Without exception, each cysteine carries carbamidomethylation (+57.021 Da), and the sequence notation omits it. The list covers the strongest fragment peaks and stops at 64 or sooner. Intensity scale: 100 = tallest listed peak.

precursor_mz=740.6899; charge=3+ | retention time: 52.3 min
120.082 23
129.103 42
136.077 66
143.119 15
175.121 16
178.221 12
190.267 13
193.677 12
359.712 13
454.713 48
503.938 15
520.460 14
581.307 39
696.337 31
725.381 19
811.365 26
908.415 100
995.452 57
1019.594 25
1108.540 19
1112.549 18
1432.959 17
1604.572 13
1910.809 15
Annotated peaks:
imm F 120.082
imm Y 136.077
y1 175.121
b6^2 359.712
y8^2 454.713
y5 581.307
y6 696.337
y7 811.365
y8 908.415
y9 995.452
y10 1108.540
b9 1112.549
Leading candidate: TKVEIFCYALSPDDGTTFR
Conf.: 90%
Formula: C99H150N24O32S; Mass error: -4.1 ppm; Matched intensity: 68%; Cleavages seen: 8 of 18; Protein: protein O-GlcNAc transferase (LOC113498372, A0A7E5W1N0); Protein's organism: Trichoplusia ni; Stretches of unproven order: T1-F6, C7-A9, G15-F18

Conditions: In terms of species, the sample is from Trichoplusia ni. Sample details: strain: High Five cells; material: purified recombinant human UBR4/KCMF1/CALM1 complex with copurified insect proteins; extract: HisTrap affinity and size-exclusion purification. The digesting enzyme was trypsin. Peptides were fragmented with HCD and the spectra were recorded on Orbitrap Exploris 480.